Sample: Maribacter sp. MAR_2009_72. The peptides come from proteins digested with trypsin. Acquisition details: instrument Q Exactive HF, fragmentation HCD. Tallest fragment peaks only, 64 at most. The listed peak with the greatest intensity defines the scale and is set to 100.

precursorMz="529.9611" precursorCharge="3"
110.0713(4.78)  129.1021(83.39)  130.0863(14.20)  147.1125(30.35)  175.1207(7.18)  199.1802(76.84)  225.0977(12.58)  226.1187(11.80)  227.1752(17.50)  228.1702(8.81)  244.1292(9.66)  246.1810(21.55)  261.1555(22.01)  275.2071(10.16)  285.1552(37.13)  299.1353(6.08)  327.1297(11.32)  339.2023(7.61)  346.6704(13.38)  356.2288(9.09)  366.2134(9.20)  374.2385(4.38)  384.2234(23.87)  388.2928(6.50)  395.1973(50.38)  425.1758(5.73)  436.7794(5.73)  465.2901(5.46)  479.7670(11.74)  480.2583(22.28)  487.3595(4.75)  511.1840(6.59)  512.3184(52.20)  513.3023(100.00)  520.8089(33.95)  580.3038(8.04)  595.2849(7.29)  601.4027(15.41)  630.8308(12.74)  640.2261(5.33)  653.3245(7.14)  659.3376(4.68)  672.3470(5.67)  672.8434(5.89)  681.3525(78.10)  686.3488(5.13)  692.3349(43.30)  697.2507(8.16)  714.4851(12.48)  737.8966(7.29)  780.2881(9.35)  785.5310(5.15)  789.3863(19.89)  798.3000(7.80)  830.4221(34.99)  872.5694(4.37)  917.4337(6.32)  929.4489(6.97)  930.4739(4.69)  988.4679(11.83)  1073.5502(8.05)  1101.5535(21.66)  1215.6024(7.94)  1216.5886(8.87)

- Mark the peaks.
  y1-H2O 129.1021 | y1-NH3 130.0863 | y1 147.1125 | a2 199.1802 | b2 227.1752 | y2-NH3 244.1292 | y2 261.1555 | y3-H2O 356.2288 | y3 374.2385 | y10++ 580.3038 | y11++ 630.8308 | y12-H2O++ 672.3470 | y12-NH3++ 672.8434 | y12++ 681.3525 | y13++ 737.8966

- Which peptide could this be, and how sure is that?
  LITTAQTREEAINK - near certain
Likely co-fragmented peptide: SHGNDEGTPPDGFTR, 3+, precursor 529.57. Ions: y1 175.1207 | b2 225.0977 | y4 480.2583 | y5 595.2849 | y6 692.3349 | b7 697.2507 | y7 789.3863 | b8 798.3000